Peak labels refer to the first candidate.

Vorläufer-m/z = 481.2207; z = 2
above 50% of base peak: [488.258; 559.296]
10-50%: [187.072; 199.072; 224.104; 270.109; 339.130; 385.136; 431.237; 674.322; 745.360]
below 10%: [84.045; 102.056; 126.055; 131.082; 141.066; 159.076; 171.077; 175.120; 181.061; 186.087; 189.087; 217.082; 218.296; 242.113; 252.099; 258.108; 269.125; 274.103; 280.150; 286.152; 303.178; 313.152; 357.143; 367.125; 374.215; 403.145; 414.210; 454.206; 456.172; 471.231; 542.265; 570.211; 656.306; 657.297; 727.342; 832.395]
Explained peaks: y5+ (488.26), y6+ (559.30), y7+ (674.32), b4-H2O+ (385.14), y8+ (745.36), y4+ (431.24), b2-H2O+ (199.07), b3-H2O+ (270.11), int(AD) (187.07), a2+ (189.09), y1+ (175.12), int(SA) (159.08), a1+ (102.06), b2+ (217.08), y3+ (374.22), y9+ (832.40), y5-NH3+ (471.23), y7-H2O+ (656.31), y2+ (303.18), int(SAD) (274.10), y2-NH3+ (286.15), b5-H2O+ (456.17), int(SA-H2O) (141.07), int(ADA) (258.11), y7-NH3+ (657.30), immonium E-H2O (84.05), int(AGG) (186.09), int(SA-CO) (131.08), y6-NH3+ (542.27), b4+ (403.15), y6++ (280.15), b7-H2O+ (570.21), y4-NH3+ (414.21)
What it could be:
* ESADAGGAQR, probability 99%
Elemental formula: C36H60N14O17
Calculated monoisotopic mass: 960.4261 Da
Explained intensity: 88%
Backbone bonds with an ion: 9 of 9
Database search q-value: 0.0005
Protein: Sorting nexin-9 (SNX9, Q9Y5X1)
Residues: 182-191
Observed mass: 960.427 Da
Stretches of unproven order: none

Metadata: Sample origin: Homo sapiens. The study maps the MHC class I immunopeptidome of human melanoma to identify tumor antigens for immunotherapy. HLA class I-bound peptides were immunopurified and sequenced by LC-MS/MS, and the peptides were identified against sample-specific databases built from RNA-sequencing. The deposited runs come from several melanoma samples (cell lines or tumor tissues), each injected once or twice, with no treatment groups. The sample: extract: MHC class I immunoprecipitated peptides. No digest: the peptides were measured without adding a protease. The mass spectrometer was orbitrap.